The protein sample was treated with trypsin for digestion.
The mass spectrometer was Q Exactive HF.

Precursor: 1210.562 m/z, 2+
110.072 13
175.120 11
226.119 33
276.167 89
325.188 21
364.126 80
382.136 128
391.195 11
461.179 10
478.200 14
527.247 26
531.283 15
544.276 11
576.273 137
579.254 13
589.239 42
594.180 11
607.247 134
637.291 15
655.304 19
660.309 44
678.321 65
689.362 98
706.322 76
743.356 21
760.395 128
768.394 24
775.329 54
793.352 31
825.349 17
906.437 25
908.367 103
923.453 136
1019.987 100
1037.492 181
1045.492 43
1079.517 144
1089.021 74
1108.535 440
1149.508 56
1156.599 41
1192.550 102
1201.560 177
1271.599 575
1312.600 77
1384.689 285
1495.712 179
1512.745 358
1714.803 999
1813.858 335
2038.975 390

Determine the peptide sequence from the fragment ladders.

The precursor ion (m/z 1210.562, charge 2+) has a neutral mass of 2419.109 Da.

For the y series, read from the C-terminus and start from water plus a proton (19.018):
y1 175.120: +156.102 = R
y2 276.167: +101.047 = T
y3 391.195: +115.028 = D
y5 576.273: +185.078 = tentatively A + N, or G + Q, order unknown
y6 689.362: +113.089 = L/I
y7 760.395: +71.033 = A
y8 923.453: +163.058 = Y
y9 1037.492: +114.039 = N
y10 1108.535: +71.043 = A
y11 1271.599: +163.064 = Y
y12 1384.689: +113.090 = L/I
y13 1512.745: +128.056 = Q
y15 1714.803: +202.058 = tentatively A + M, or D + S, order unknown
y16 1813.858: +99.055 = V
y18 2038.975: +225.117 = tentatively P + Q, order unknown
Interval from the last y ion to the full peptide (MH+): 381.14 = a gap (residues unknown)

b ladder, read from the N-terminal end, beginning with a proton (1.007):
b? 382.136: +381.129 = a gap (residues unknown)
b? 607.247: +225.111 = tentatively P + Q, order unknown
b? 706.322: +99.075 = V
b? 793.352: +87.030 = S
b? 908.367: +115.015 = D
b? 1149.508: +241.141 = tentatively L/I + Q, order unknown

So far the sequence reads <381.129><225.111>VSDQLYANYAL<185.078>DTR, with masses in place of the unread parts. Mass does not tell L from I, so L stands for either.

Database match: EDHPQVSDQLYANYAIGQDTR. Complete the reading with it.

The gap of 381.129 is EDH, calculated 381.128.
The gap of 225.111 is PQ, calculated 225.111.
The gap of 185.078 is GQ, calculated 185.080.
The peptide's calculated mass is 2419.104 Da.

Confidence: 99%
Peak identities: y15 at 1714.80; y11 at 1271.60; y10 at 1108.54; y18 at 2038.98; y13 at 1512.75; y16 at 1813.86; y12 at 1384.69; y9 at 1037.49; y13-NH3 at 1495.71; precursor-H2O++ at 1201.56; y19-H2O++ at 1079.52; y5 at 576.27; y8 at 923.45; b5 at 607.25; b3 at 382.14; y7 at 760.40; b8 at 908.37; y18++ at 1019.99; y6 at 689.36; y2 at 276.17; b3-H2O at 364.13; b11 at 1312.60; b6 at 706.32; a6 at 678.32; b10 at 1149.51; b7-H2O at 775.33; b5-H2O at 589.24; internal PQ at 226.12; b7 at 793.35; internal PQVSD at 527.25; y8-NH3 at 906.44; internal PQV at 325.19; y7-NH3 at 743.36; internal PQVSDQ at 655.30; imm. H at 110.07; a5 at 579.25; y1 at 175.12; y3 at 391.20; b4-H2O at 461.18